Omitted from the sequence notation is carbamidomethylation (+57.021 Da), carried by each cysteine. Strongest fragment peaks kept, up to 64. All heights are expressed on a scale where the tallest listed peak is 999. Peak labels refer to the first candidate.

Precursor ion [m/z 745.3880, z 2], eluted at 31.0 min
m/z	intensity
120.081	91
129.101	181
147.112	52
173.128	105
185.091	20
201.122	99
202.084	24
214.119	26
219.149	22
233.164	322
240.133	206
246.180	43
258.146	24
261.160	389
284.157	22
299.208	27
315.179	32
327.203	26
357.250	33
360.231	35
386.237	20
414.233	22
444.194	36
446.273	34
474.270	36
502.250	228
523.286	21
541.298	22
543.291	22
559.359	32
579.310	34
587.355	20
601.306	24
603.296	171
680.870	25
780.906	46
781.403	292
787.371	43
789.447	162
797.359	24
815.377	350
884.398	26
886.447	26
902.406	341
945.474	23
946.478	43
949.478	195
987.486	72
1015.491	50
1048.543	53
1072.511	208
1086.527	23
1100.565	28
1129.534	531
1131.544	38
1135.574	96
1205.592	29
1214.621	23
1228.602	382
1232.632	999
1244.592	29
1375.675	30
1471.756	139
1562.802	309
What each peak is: 147.112 = y1; 246.180 = y2; 579.310 = y5; 789.447 = y7; 949.478 = y8; 1048.543 = y9; 1135.574 = y10; 1232.632 = y11; 680.870 = y12++; 258.146 = b2; 541.298 = b5; 1244.592 = b11; 129.101 = y1-H2O; 1214.621 = y11-H2O; 240.133 = b2-H2O; 523.286 = b5-H2O; 327.203 = a3; 284.157 = int PSV; 120.081 = imm. F
ID: EKPSVCPLGFEVK
Reliability: very high
Modifications: only the fixed ones
Theoretical neutral mass: 1488.7647 Da
Cleavages seen: 9 of 12
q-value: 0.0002
Organism: Homo sapiens
Order not fixed by the main ion series: P7-L8, G9-E11
Looks chimeric with: IFVGGLSPDTPEEK (2+, m/z 744.88): 261.160 = b2; 474.270 = b5; 502.250 = y4; 587.355 = b6; 603.296 = y5; 815.377 = y7; 902.406 = y8; 1015.491 = y9; 1072.511 = y10; 1129.534 = y11; 1228.602 = y12; 1375.675 = y13

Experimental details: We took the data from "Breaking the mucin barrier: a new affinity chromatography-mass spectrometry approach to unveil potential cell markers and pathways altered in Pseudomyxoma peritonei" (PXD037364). Species in the dataset: Homo sapiens and Trypanosoma cruzi cruzi. Proteins were digested with trypsin. These spectra were measured on TripleTOF 6600.